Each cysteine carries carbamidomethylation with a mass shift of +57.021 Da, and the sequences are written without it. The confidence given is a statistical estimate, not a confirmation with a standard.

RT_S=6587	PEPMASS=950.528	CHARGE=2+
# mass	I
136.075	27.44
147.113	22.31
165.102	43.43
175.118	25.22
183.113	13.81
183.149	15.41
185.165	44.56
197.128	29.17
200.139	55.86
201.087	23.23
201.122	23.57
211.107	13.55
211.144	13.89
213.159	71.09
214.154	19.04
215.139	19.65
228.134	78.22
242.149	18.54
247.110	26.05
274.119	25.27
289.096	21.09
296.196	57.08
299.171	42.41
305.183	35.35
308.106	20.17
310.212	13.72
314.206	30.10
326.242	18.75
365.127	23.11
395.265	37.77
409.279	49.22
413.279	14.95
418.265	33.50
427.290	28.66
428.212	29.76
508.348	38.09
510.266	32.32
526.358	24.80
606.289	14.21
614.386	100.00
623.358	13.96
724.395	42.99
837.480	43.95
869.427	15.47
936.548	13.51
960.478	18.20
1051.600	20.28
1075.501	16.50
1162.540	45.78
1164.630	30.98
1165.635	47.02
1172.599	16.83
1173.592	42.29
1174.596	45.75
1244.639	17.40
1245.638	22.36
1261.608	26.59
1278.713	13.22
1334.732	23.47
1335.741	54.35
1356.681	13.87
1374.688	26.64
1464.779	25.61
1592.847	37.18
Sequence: IVLTVLVSDCGEPVLGTK - 99%
Formula: C84H146N20O27S | Cleavages seen: 12 of 17
Fragment matches: 147.113 (y1), 305.183 (y3), 418.265 (y4), 614.386 (y6), 960.478 (y9), 1075.501 (y10), 1162.540 (y11), 1261.608 (y12), 1374.688 (y13), 213.159 (b2), 326.242 (b3), 427.290 (b4), 526.358 (b5), 1356.681 (y13-H2O), 409.279 (b4-H2O), 508.348 (b5-H2O), 1464.779 (b14-H2O), 185.165 (a2), 296.196 (internal-VLT-H2O), 310.212 (internal-PVL), 314.206 (internal-VLT)
Further peaks fit a co-eluting peptide: NLAEVQAPLENLWDGTK (2+), giving 228.134 (b2), 299.171 (b3), 428.212 (b4), 606.289 (y5), 1172.599 (y10)

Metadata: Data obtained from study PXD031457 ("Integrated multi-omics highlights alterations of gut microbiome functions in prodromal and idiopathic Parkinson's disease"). Conditions of this sample: organism: human gut metagenome; material: feces. Proteolysis: trypsin. Analysis was carried out on Q Exactive HF.